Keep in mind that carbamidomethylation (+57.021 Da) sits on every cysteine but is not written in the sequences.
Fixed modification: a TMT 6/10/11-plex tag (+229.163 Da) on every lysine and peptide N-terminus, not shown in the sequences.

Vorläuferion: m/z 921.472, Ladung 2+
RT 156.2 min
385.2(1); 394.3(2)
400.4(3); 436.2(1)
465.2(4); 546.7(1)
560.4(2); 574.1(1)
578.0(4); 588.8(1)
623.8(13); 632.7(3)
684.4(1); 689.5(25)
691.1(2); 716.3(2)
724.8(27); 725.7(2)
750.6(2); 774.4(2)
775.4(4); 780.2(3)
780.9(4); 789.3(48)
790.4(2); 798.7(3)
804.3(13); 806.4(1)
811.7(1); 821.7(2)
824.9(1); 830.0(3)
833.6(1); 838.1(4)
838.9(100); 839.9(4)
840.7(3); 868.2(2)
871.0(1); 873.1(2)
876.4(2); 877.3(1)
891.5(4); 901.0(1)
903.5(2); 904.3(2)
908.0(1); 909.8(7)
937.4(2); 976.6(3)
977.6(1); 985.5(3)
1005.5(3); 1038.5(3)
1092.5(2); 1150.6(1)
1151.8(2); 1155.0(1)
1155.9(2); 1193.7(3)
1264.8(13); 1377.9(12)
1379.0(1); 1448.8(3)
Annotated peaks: 465.2: y4, 1038.5: y10, 400.4: b2 +AV, 804.3: b5 +CMI, 891.5: b6 +S, 1005.5: b7 +N, 1092.5: b8 +S, 1193.7: b9 +T, 1264.8: b10 +A, 1377.9: b11 +I, 1448.8: b12 +A, 1379.0: b11+i
Ranked matches:
1) AVCMISNSTAIAEVF: 0.99
Mods: only the fixed ones | Share of listed intensity explained: 17% | Backbone bonds with an ion: 9 of 14 | Termini: one end was not made by the enzyme | Order not fixed by the main ion series: A1-V2, C3-I5, E13-F15

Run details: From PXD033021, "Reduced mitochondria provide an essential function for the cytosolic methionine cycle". The sample derives from Paratrimastix pyriformis. Experimental condition: material: cells; tmt channels: differential centrifugation subcellular fractions (LOPIT). Proteins were digested with trypsin. Instrument used: Orbitrap Fusion. Fragmentation used: CID. Fragment masses are of low resolution, good to about 0.5 m/z.